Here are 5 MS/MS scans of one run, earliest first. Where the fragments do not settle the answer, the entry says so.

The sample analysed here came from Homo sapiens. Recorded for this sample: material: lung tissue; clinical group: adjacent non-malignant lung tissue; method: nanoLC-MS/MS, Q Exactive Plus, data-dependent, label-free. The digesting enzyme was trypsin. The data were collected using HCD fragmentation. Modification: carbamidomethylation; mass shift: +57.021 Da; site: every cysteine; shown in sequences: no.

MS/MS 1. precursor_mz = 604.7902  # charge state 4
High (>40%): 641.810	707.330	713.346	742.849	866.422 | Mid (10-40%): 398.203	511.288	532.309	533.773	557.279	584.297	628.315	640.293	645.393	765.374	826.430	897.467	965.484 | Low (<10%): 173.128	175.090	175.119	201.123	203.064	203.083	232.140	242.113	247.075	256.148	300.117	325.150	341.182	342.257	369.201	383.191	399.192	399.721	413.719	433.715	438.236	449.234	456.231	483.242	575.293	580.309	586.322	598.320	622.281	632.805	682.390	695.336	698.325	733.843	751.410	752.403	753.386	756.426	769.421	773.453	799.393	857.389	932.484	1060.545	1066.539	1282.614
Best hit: [+42.0106]-M[+15.9949]ASVGLSDIAMDTTVTHATSHGR [0.99]
Calculated mass: 2415.1159 Da; Precursor mass error: +6.5 ppm
Peak annotations: y14++ (742.849), y13++ (707.330), y12++ (641.810), y8+ (866.422), y11++ (584.297), y7+ (765.374), y6+ (628.315), y5+ (557.279), y10++ (533.773), y9+ (965.484), y12-H2O++ (632.805), y8++ (433.715), y13-H2O++ (698.325), y14-H2O++ (733.843), int LS (201.123), y7++ (383.191), y4+ (456.231), int SD (203.064), int AM-CO (175.090), y10+ (1066.539), int MD (247.075), int LS-CO (173.128), y1+ (175.119), y11-H2O++ (575.293), y2+ (232.140), y15++ (799.393), y3+ (369.201), y12+ (1282.614), int AM (203.083)

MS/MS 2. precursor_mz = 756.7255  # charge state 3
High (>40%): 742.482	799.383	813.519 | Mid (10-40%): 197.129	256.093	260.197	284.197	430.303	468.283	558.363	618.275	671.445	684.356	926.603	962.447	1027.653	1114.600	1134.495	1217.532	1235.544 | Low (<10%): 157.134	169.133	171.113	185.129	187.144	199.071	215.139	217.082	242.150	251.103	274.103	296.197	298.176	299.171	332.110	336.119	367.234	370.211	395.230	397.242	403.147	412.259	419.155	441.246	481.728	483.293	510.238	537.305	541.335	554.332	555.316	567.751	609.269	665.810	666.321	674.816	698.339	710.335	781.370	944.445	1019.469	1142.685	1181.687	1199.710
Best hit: [+43.0058]-M[+15.9949]TLVASEDYGDTLAAIQGLLK [0.99]
Calculated mass: 2267.1355 Da; Precursor mass error: +8.4 ppm
Peak annotations: y8+ (813.519), y7+ (742.482), y6+ (671.445), y4+ (430.303), y9+ (926.603), y5+ (558.363), int LVA (284.197), int TL-H2O (197.129), int GDT-H2O (256.093), y10+ (1027.653), y2+ (260.197), y5-NH3+ (541.335), int DYG (336.119), int IQG (299.171), y12+ (1199.710), y3++ (187.144), int TL (215.139), int SE-H2O (199.071), y11+ (1142.685), int AIQG (370.211), int GDT (274.103), int LA (185.129), y12-H2O+ (1181.687), int SE (217.082), int LA-CO (157.134), int VA (171.113), int IQ (242.150), int SED (332.110), int ASED (403.147)

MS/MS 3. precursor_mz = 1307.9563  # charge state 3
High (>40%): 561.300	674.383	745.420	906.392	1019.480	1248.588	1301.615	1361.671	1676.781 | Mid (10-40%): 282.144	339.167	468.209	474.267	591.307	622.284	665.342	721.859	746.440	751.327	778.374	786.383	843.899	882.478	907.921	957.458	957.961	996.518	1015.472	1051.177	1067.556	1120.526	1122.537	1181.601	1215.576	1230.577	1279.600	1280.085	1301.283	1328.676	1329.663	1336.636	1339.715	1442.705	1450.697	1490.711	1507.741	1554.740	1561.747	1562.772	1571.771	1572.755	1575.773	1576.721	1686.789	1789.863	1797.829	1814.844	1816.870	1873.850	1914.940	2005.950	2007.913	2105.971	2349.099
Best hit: [+42.0106]-EIGEATEHLTQLEADLTDVQDENFNANHALSGLER [0.99]
Calculated mass: 3920.8300 Da; Precursor mass error: +4.3 ppm
Peak annotations: y5+ (561.300), y7+ (745.420), y6+ (674.383), y11+ (1181.601), y15+ (1686.789), y17++ 13C (957.961), y13+ (1442.705), y8+ (882.478), y9+ (996.518), y10+ (1067.556), y16+ (1814.844), y4+ (474.267), y14++ (786.383), y17++ (957.458), y14+ (1571.771), y12+ (1328.676), y26++ (1450.697), y13++ (721.859), y16++ (907.921), y15++ (843.899), y16-NH3+ (1797.829), y28++ (1575.773), y11++ (591.307), y14-NH3+ (1554.740), y23++ (1279.600)

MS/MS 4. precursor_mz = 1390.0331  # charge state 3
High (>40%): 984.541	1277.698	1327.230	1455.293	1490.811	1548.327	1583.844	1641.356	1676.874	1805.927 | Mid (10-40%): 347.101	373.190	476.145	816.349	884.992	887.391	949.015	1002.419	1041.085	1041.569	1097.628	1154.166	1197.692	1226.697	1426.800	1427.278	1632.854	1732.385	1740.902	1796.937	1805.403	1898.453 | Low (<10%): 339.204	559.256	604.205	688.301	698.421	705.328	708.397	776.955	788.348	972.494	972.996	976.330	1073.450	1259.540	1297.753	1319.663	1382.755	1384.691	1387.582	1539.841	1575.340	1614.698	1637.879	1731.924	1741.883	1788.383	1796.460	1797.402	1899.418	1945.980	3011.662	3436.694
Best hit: VLCGEEQADADAGAQVCSLLLAQSEVRPQCLLLVLAN[+0.9840]R [0.60]; or VLCGEEQADADAGAQVCSLLLAQSEVRPQ[+0.9840]CLLLVLANR [0.35]
Peak annotations under the best match: y26++ (1455.293), y27++ (1490.811), y30++ (1641.356), y29++ (1583.844), y31++ (1676.874), y28++ (1548.327), y17++ (984.541), y22++ (1277.698), y23++ (1327.230), y32++ (1740.902), y19++ (1097.628), y18++ (1041.085), y16++ (949.015), y32-NH3++ (1732.385), y33++ (1805.403), y21++ (1197.692), y15++ (884.992), int CGE (347.101), y35++ (1898.453), b8+ (887.391), b7+ (816.349), y30-NH3++ (1632.854), y20++ (1154.166), b9+ (1002.419), b3+ (373.190), int CGEE (476.145), b10+ (1073.450), b6+ (688.301), y29-NH3++ (1575.340), y24-NH3++ (1382.755), b5+ (559.256), b16+ (1614.698), b14+ (1387.582), b12+ (1259.540), y13++ (776.955)

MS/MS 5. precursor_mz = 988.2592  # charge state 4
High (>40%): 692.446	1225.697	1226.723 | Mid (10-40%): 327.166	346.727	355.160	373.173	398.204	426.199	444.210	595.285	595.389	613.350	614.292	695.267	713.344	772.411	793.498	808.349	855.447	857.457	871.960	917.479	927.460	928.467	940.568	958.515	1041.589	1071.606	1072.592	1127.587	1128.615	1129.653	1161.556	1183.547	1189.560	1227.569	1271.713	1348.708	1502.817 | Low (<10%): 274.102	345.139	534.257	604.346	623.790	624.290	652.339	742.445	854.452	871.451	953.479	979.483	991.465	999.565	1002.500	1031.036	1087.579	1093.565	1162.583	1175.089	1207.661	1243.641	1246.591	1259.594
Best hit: GDTVAPGAEGLLNLRPDDFVFYVGGYPSTFTPPPLLR isolated at M+1 [0.60]; or GDTVAPGAEGLLN[+0.9840]LRPDDFVFYVGGYPSTFTPPPLLR [0.25]
Peak annotations under the best match: y6+ (692.446), y11+ (1225.697), y7+ (793.498), y8+ (940.568), b4-H2O+ (355.160), y6++ (346.727), b5-H2O+ (426.199), b5+ (444.210), y11++ (613.350), y9+ (1041.589), b4+ (373.173), b16-H2O++ (772.411), y14+ (1502.817), y5+ (595.389), b3+ (274.102), int PSTFT (534.257), y11-H2O+ (1207.661), b24-H2O++ (1243.641), y11-H2O++ (604.346)